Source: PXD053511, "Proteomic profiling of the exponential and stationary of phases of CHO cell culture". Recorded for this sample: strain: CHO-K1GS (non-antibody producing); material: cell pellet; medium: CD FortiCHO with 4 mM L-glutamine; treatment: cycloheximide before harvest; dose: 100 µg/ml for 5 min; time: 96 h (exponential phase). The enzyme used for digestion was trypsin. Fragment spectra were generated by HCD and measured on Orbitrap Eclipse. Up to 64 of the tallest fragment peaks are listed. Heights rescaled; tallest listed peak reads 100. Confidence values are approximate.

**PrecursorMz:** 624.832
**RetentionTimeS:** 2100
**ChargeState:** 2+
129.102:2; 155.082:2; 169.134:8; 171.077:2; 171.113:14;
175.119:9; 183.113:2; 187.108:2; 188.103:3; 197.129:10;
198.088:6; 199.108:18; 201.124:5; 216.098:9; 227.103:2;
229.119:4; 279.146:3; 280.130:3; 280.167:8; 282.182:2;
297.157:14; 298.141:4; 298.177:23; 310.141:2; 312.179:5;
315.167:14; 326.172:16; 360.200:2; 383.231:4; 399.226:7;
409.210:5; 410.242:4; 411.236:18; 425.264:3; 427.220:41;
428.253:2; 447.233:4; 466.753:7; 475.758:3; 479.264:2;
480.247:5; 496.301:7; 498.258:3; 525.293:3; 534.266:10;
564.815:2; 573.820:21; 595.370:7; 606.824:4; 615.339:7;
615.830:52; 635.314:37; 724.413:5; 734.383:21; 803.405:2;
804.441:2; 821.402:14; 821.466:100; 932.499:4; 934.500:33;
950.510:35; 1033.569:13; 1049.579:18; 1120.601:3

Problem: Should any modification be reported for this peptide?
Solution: No, none.

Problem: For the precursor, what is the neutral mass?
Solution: Mass (neutral) 1247.649 Da, computed as (m/z − 1.00728) × 2.

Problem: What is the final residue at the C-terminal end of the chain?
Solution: R = arginine.

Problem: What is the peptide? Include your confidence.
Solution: QSVLSVTSSGQR
Match confidence: 99%

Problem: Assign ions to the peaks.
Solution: 175.119: y1, 360.200: y3, 447.233: y4, 534.266: y5, 635.314: y6, 734.383: y7, 934.500: y9, 1033.569: y10, 1120.601: y11, 216.098: b2, 315.167: b3, 428.253: b4, 803.405: y8-H2O, 198.088: b2-H2O, 297.157: b3-H2O, 298.141: b3-NH3, 410.242: b4-H2O, 498.258: b5-NH3, 188.103: a2, 615.830: precursor-H2O²⁺
Probably mixed in: TPVEPEVAIHR/2 at m/z 624.34, with 199.108: b2, 298.177: b3, 312.179: y2, 425.264: y3, 427.220: b4, 496.301: y4, 595.370: y5, 724.413: y6, 821.466: y7, 950.510: y8, 1049.579: y9